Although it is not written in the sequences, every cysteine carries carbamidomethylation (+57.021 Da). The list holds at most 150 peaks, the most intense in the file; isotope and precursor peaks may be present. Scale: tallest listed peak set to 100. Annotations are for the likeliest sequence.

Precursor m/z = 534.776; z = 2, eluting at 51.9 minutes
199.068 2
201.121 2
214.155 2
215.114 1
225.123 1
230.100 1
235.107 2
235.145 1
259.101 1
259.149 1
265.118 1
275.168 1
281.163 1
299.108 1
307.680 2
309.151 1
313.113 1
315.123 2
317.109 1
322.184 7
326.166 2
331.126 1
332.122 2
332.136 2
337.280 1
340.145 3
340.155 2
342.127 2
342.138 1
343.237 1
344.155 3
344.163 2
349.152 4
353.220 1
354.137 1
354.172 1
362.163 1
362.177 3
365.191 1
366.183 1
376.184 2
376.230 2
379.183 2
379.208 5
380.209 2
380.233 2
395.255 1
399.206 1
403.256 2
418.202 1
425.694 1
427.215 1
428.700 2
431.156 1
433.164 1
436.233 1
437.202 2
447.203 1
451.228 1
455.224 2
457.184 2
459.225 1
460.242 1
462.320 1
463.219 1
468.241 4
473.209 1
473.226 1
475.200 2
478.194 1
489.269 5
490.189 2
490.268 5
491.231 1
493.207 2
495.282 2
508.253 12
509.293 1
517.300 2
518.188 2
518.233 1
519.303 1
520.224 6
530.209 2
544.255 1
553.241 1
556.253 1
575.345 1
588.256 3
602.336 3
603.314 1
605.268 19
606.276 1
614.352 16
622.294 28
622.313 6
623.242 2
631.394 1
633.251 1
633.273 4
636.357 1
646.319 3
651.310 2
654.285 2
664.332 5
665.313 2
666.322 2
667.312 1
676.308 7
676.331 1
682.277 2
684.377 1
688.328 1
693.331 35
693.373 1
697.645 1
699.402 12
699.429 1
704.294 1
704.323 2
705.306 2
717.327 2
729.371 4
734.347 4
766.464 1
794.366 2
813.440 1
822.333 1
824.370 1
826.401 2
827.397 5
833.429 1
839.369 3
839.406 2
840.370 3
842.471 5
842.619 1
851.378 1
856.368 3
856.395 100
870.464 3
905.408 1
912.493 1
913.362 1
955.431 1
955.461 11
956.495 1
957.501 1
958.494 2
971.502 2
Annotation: y2+ at 322.184, y3+ at 379.208, y4+ at 508.253, y5+ at 622.294, y6+ at 693.331, y7+ at 856.395, y7++ at 428.700, y8+ at 955.461, y3-NH3+ at 362.177, y4-NH3+ at 491.231, y5-NH3+ at 605.268, y6-NH3+ at 676.308, y7-NH3+ at 839.369, int. YA at 235.107, int. YAN at 349.152, int. YANE at 478.194, y3+ M+1 at 380.209, y5-NH3+ M+1 at 606.276, y7-NH3+ M+1 at 840.370
Candidate: LVYANEGFR, secure, 99%
Theoretical neutral mass: 1067.5400 Da; Intensity explained: 48%; From protein: Mitochondrial glycine transporter (SPAC823.10c, Q9P6N6); Neutral mass: 1067.537 Da

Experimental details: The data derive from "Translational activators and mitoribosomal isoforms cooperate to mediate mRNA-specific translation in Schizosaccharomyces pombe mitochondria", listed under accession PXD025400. The sample is from Schizosaccharomyces pombe 927. Sample details: material: mitochondria; extract: anti-cMyc immunoprecipitate. Digestion enzyme: trypsin. The measurements were made on timsTOF Pro.